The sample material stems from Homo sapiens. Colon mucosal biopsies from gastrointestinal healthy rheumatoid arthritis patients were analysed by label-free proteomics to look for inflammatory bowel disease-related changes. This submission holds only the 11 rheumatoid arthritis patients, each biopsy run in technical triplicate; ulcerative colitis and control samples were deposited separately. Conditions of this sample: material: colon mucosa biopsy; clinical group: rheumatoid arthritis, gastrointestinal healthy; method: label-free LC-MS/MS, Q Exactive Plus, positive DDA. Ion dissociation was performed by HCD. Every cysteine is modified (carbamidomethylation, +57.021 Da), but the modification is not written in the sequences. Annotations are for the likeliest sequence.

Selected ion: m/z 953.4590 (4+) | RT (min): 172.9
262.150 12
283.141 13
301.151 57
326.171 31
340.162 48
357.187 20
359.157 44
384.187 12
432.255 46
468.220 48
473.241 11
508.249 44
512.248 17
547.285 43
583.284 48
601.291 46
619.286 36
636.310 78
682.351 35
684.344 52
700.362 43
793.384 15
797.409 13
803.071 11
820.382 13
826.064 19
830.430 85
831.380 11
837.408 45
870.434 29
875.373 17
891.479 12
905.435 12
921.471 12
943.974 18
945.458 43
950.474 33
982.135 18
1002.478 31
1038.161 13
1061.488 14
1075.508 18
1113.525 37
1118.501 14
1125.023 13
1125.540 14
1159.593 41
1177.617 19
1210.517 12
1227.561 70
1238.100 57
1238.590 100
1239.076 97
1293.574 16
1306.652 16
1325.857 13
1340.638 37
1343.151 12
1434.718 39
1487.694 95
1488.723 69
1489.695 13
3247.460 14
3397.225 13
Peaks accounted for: y2 +SR at 262.150; y4 +AV at 432.255; y5 +D at 547.285; y6 +H at 684.344; y7 +W at 870.434; y9 +NE at 1113.525; y10 +N at 1227.561; y11 +I at 1340.638; y12 +F at 1487.694; y17++ at 1075.508; y18++ +V at 1125.023; y19+++ +E at 793.384; y20++ +P at 1238.100; b4 at 301.151; b7 +TQA at 601.291; b8 +V at 700.362; b9 +P at 797.409; y10-NH3 at 1210.517; y21-NH3++ at 1293.574; b4-H2O at 283.141; b5-H2O at 384.187; b6-H2O at 512.248; b7-H2O at 583.284; b8-H2O at 682.351; int PEV at 326.171; int PNQ at 340.162; int PNQQ at 468.220; int PEVF at 473.241; int PAPNQ at 508.249; int PAPNQQ at 636.310
First choice: SAAATQAVPAPNQQPEVFCNQIFINNEWHDAVSR at M+1
Reliability: moderate
Other contenders: SAAATQAVPAPN[Deamidated]QQPEVFCNQIFINNEWHDAVSR (very weak)
Measured neutral mass: 3809.807 Da (M+1 peak)